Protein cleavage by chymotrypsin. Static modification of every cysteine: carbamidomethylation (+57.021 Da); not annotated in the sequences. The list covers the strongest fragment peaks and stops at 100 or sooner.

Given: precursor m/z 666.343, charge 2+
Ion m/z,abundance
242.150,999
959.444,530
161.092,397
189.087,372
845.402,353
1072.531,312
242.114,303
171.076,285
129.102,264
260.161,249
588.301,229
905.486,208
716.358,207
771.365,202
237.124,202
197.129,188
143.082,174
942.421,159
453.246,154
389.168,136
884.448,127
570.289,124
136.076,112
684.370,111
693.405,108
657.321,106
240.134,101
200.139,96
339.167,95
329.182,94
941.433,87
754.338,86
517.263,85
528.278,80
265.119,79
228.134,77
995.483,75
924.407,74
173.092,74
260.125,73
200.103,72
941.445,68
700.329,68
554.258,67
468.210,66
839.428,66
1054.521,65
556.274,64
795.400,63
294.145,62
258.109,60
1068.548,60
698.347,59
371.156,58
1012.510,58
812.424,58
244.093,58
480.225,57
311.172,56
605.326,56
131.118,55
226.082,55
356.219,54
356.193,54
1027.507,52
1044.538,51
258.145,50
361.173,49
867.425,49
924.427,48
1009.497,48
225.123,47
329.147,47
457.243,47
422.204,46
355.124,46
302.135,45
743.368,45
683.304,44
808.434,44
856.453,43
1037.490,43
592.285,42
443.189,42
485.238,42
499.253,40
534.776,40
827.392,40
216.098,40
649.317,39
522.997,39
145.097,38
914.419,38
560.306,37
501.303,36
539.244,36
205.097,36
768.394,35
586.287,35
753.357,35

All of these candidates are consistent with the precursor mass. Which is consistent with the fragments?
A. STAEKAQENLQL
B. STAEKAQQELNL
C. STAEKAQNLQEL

A
b and y ions that find a matching peak: 11 for A, 6 for B and 6 for C.

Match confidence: 0.99
Fragment assignments:
260.161 → y(2)+
189.087 → b(2)+
260.125 → b(3)+
389.168 → b(4)+
517.263 → b(5)+
588.301 → b(6)+
716.358 → b(7)+
845.402 → b(8)+
959.444 → b(9)+
480.225 → b(9)++
1072.531 → b(10)+
242.150 → y(2)-H2O+
356.219 → y(3)-NH3+
528.278 → y(9)-NH3++
171.076 → b(2)-H2O+
242.114 → b(3)-H2O+
371.156 → b(4)-H2O+
499.253 → b(5)-H2O+
570.289 → b(6)-H2O+
698.347 → b(7)-H2O+
827.392 → b(8)-H2O+
941.433 → b(9)-H2O+
942.421 → b(9)-NH3+
1054.521 → b(10)-H2O+
592.285 → b(11)-NH3++
161.092 → a(2)+
361.173 → a(4)+
560.306 → a(6)+
1044.538 → a(10)+
145.097 → internal-TA-CO
173.092 → internal-TA
200.103 → internal-AQ
200.139 → internal-KA
216.098 → internal-EN-CO
226.082 → internal-EN-H2O
228.134 → internal-NL
240.134 → internal-EK-H2O
244.093 → internal-EN
258.109 → internal-QE
258.145 → internal-EK
302.135 → internal-TAE
311.172 → internal-AEK-H2O
329.147 → internal-AQE
329.182 → internal-AEK
356.193 → internal-NLQ
443.189 → internal-AQEN
457.243 → internal-EKAQ
485.238 → internal-QENL